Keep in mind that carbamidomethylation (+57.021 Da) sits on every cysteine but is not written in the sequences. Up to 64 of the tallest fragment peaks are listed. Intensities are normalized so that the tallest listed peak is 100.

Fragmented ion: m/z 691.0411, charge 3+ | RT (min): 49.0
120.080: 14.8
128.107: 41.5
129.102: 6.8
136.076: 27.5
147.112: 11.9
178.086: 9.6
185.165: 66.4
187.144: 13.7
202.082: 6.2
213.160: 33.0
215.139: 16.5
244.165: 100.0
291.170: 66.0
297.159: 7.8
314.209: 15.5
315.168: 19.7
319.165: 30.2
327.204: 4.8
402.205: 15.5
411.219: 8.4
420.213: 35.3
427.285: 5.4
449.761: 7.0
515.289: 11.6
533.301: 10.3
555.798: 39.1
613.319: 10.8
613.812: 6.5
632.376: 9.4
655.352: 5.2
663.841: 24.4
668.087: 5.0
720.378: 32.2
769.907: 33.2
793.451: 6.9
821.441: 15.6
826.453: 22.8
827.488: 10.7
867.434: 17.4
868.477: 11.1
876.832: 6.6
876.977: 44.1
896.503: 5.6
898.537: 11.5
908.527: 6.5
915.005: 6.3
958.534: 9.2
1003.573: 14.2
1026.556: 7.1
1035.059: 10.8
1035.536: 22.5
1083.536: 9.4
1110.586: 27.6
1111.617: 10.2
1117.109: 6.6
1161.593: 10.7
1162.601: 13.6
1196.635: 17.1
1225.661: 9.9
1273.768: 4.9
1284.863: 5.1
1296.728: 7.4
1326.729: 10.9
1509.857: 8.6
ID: (ac)-LYTLVLTDPDAPSRKDPK
Certainty: 99%
Mods: acetylation on the N-terminus
Molecular formula: C93H151N23O30
Calculated mass: 2070.0997 Da
Explained intensity: 69%
Cleavages seen: 11 of 17
Organism: Homo sapiens
Order taken from the database: L1-Y2, P9-D10, P12-D16
Explained peaks: 128.11 a1; 129.10 y1-H2O; 136.08 imm(Y); 147.11 y1; 185.17 internal LV-CO; 187.14 internal TL-CO; 213.16 internal LV; 215.14 internal TL; 244.17 y2; 291.17 a2; 314.21 internal TLV; 319.17 b2; 402.21 b3-H2O; 420.21 b3; 449.76 y8^2; 515.29 b4-H2O; 533.30 b4; 555.80 y10^2; 613.32 y11^2; 632.38 b5; 663.84 y12^2; 720.38 y13^2; 769.91 y14^2; 826.45 y15^2; 827.49 y7; 868.48 y16-NH3^2; 876.98 y16^2; 1110.59 y10

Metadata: Derived from Homo sapiens. Proteolysis was carried out with trypsin. Method used for fragmentation: HCD.